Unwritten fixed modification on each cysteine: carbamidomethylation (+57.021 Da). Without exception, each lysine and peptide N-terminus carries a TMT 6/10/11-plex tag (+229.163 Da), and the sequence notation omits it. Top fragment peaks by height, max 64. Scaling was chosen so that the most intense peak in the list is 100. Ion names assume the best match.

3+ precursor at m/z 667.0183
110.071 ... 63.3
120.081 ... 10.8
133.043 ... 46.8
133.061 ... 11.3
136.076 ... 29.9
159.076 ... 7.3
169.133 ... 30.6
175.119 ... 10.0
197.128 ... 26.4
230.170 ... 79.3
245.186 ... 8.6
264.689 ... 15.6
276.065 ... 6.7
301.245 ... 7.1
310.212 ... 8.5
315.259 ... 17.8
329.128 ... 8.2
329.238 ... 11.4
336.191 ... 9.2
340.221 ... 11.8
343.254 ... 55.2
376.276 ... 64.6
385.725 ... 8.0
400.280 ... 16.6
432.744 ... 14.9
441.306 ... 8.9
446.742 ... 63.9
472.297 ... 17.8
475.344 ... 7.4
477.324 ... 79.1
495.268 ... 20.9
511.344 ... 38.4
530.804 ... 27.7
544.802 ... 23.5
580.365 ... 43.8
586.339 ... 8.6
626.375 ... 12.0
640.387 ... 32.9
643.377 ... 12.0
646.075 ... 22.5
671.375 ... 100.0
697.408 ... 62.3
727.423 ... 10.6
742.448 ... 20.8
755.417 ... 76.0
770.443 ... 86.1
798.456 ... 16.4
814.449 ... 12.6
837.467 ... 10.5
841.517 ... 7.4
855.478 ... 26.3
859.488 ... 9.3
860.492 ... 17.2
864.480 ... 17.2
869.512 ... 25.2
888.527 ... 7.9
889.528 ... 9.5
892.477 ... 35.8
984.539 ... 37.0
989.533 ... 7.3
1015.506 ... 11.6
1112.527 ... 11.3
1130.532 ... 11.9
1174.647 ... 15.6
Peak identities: 376.276 = y_1; 477.324 = y_2; 640.387 = y_3; 697.408 = y_4; 798.456 = y_5; 855.478 = y_6; 1015.506 = y_7; 1130.532 = y_8; 343.254 = b_1; 511.344 = b_3; 671.375 = b_4; 770.443 = b_5; 869.512 = b_6; 984.539 = b_7; 837.467 = y_6-H2O; 1112.527 = y_8-H2O; 315.259 = a_1; 643.377 = a_4; 742.448 = a_5; 841.517 = a_6; 159.076 = int GT; 276.065 = int DC; 329.128 = int PAC; 133.043 = imm C(cam); 136.076 = imm Y; 230.170 = intact tag
Top candidate: LPACVVDCGTGYTK (confident, 99%)
Molecular formula: C81[13C]8H145N19[15N]2O26S2
Theoretical neutral mass: 1998.0320 Da
Precursor error: +0.5 ppm
Intensity explained: 55%
Bond coverage: 12 of 13
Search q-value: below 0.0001
Order not shown by the fragments: P2-A3

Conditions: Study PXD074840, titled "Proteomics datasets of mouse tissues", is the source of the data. Taxonomy: Mus musculus. Sample conditions: strain: C57BL/6N; sex: male and female mixed in TMT set. Cleavage enzyme: trypsin. Spectra were acquired by HCD fragmentation; the instrument was Orbitrap Exploris 240.